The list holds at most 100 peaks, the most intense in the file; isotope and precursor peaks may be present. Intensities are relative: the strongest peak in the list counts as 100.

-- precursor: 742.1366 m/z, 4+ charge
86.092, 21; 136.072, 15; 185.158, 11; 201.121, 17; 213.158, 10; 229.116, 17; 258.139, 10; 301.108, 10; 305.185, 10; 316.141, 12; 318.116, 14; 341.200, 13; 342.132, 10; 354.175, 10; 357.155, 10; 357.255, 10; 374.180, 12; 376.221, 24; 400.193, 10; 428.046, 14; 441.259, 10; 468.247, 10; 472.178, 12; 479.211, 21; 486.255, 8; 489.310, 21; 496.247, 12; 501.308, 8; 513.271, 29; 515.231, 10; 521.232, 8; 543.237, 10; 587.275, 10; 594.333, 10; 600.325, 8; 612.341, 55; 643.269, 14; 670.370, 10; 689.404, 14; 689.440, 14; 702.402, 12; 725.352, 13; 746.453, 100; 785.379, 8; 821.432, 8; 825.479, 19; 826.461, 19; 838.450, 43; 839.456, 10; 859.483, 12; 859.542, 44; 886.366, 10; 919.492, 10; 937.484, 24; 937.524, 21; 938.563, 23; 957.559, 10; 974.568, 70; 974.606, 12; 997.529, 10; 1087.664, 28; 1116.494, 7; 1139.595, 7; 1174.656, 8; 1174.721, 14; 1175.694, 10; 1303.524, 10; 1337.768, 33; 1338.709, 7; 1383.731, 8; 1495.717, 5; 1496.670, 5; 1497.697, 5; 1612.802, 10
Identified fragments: 305.185 is y3, 376.221 is y4, 489.310 is y5, 746.453 is y8, 859.542 is y9, 974.568 is y10, 1087.664 is y11, 1174.656 is y12, 1337.768 is y13, 213.158 is b2, 513.271 is b5, 612.341 is b6, 838.450 is b8, 937.484 is b9, 1139.595 is b11, 496.247 is b5-NH3, 594.333 is b6-H2O, 919.492 is b9-H2O, 1497.697 is b14-H2O, 318.116 is int. MAD, 839.456 is b8 13C
Candidate: IVQGDVPEVMADC(cam)TIYSLDIGSLLAGTK 90%
PTMs: carbamidomethylation on C13 | Formula: C129H213N31O44S2 | Mass error: +11.8 ppm | Share of listed intensity explained: 48% | Protein match: ATP-dependent Clp protease ATP-binding subunit ClpA (clpA, P0ABI1) | Residues: 231-258 | Protein's organism: Escherichia coli | Precursor neutral mass: 2964.517 Da | Residues whose order the peaks leave open: I1-V2, Q3-D5, P7-E8, M10-A11, D12-I15, G21-L23, G26-K28

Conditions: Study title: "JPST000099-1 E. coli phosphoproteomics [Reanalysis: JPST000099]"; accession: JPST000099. The sample was taken from Escherichia coli. Sample conditions: extract: phosphopeptide enrichment. Enzymatic digestion was performed using trypsin. The measurements were made on TripleTOF 5600.